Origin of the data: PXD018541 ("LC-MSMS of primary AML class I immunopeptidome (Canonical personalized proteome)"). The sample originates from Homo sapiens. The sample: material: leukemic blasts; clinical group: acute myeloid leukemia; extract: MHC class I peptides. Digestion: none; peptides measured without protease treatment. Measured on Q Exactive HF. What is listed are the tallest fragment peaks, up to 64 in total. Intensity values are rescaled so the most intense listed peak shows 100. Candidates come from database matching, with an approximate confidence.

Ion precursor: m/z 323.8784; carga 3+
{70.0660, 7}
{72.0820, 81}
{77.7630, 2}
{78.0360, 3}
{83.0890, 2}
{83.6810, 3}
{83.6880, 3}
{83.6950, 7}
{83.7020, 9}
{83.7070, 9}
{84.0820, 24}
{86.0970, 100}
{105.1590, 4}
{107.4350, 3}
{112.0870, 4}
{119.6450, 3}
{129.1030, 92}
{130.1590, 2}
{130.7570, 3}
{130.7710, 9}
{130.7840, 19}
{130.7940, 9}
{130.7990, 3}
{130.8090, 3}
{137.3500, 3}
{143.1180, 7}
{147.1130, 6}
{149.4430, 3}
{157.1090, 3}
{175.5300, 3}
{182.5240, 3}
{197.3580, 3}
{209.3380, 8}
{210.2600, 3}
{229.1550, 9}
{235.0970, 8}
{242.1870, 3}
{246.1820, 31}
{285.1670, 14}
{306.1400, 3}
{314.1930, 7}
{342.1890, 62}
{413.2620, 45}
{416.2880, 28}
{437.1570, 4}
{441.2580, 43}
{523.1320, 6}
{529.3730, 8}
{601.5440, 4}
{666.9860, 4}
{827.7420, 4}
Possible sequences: {"RQGVLGIKV": "firm"}
PTMs: none | Theoretical neutral mass: 968.6131 Da | Observed mass: 968.613 Da | Order not fixed by the main ion series: R1-Q2, G6-I7, K8-V9
Peak assignments: 86.0970: L/I immonium; 72.0820: V immonium; 342.1890: b3+; 413.2620: a4+; 441.2580: b4+; 246.1820: y2+; 416.2880: y4+; 84.0820: K-NH3 immonium; 285.1670: b2+; 229.1550: y2-NH3+; 529.3730: y5+; 314.1930: a3+; 112.0870: R-NH3 immonium; 242.1870: int IK